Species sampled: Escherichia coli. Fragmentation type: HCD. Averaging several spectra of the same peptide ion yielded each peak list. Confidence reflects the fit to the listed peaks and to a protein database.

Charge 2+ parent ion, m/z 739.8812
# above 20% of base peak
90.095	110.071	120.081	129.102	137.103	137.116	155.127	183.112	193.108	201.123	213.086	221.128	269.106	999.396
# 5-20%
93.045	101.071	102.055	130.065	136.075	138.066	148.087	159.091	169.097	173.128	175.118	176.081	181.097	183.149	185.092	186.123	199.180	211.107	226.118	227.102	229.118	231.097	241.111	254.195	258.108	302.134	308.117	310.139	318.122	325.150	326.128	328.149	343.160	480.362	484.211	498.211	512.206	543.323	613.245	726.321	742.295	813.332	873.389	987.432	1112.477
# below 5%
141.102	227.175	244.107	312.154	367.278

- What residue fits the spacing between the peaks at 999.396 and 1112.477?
  The interval measures 113.081 and matches leucine or isoleucine (L/I), residue mass 113.084.

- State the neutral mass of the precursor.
  With 1.00728 as the proton mass, (m/z − 1.00728) × 2 = 1477.748 Da.

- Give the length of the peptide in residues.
  Residues: 13.

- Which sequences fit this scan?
  HMGWTEAADLIVK(+8) (99%)

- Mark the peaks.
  [(102.055, "immonium E"), (110.071, "immonium H"), (137.116, "y1-H2O"), (155.127, "y1"), (159.091, "immonium W"), (241.111, "a2"), (254.195, "y2"), (258.108, "int(AAD)"), (269.106, "b2"), (302.134, "int(TEA)"), (308.117, "b3-H2O"), (326.128, "b3"), (367.278, "y3"), (480.362, "y4"), (484.211, "a4"), (512.206, "b4"), (742.295, "b6"), (813.332, "b7"), (999.396, "b9"), (1112.477, "b10")]

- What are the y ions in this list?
  y1, y2, y3 and y4.